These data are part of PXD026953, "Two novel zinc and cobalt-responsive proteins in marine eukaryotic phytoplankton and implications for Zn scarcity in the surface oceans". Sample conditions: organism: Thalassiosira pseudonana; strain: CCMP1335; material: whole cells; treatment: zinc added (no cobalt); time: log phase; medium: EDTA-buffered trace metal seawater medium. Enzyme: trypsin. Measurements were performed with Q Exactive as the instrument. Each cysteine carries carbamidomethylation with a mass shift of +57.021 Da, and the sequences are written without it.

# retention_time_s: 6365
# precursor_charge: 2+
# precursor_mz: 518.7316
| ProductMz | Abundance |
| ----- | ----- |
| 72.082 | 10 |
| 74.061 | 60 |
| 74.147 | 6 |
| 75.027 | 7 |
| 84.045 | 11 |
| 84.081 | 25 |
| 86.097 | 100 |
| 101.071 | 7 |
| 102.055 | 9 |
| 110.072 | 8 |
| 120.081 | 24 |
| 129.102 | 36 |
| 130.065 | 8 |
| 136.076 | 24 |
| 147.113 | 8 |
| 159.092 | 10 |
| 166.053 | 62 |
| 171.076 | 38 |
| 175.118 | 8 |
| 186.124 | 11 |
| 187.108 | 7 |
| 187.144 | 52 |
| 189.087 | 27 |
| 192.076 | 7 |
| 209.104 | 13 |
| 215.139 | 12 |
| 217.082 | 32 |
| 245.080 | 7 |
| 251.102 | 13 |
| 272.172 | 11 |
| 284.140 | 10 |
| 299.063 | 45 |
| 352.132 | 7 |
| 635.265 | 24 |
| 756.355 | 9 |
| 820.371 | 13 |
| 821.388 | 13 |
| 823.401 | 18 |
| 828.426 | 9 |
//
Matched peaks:
166.053 y1
74.061 a1
217.082 b2
189.087 a2
84.081 K-NH3 immonium
635.265 y4
159.092 W immonium
102.055 y1-CH4SO
352.132 y2
Interpretation: TDGKPWWM(+15.99)
Estimated confidence: high
Modified residues: oxidation on M8 | Formula: C48H65N11O13S | Cleavages seen: 4 of 7 | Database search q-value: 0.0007 | Measured neutral mass: 1035.449 Da | Residues whose order the peaks leave open: T1-D2, G3-K4, P5-W6